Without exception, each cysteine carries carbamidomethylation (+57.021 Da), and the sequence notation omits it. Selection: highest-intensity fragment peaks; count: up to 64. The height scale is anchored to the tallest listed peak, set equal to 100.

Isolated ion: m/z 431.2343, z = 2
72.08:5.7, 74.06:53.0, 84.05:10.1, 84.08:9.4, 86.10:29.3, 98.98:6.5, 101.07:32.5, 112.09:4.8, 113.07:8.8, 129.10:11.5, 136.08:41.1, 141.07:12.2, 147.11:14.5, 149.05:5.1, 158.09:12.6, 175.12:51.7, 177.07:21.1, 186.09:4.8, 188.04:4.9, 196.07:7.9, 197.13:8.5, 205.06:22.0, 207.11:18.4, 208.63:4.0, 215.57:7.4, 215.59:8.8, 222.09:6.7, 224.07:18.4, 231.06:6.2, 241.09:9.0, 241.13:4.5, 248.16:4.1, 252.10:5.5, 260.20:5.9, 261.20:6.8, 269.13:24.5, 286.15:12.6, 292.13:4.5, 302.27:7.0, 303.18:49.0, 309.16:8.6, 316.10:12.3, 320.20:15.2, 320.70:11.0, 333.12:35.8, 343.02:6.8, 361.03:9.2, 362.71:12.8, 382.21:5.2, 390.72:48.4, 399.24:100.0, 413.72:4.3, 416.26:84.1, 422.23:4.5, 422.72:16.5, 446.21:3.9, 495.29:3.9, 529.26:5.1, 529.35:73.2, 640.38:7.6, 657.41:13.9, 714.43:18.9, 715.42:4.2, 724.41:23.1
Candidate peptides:
1. M[Oxidation]GQILQR | 99%
Molecular formula: C35H64N12O11S; Explained intensity: 61%; Bond coverage: 6 of 6; Species: Ectocarpus siliculosus; Precursor neutral mass: 860.454 Da
Peak annotations: Q-NH3 immonium (84.05), L/I immonium (86.10), Q immonium (101.07), R-NH3 immonium (112.09), b2-CH4SO (141.07), y1-NH3 (158.09), y1 (175.12), a2 (177.07), internal GQ (186.09), b2 (205.06), b3-CH4SO (269.13), y2-NH3 (286.15), y2 (303.18), b3-NH3 (316.10), y5-NH3++ (320.70), b3 (333.12), b4-CH4SO (382.21), y3-NH3 (399.24), y3 (416.26), precursor-H2O++ (422.23), precursor-NH3++ (422.72), b4 (446.21), b5-CH4SO (495.29), y4 (529.35), y5-NH3 (640.38), y5 (657.41), y6 (714.43)

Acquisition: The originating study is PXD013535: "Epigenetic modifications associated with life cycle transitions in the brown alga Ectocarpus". Sample source (organism): Ectocarpus siliculosus. Sample conditions: strain: Ec32; material: histones from isolated nuclei; extract: acid-extracted histones, SDS-PAGE gel band, protease digest. Digestion was done with trypsin. MS2 spectra: HCD, acquired on Q Exactive HF-X.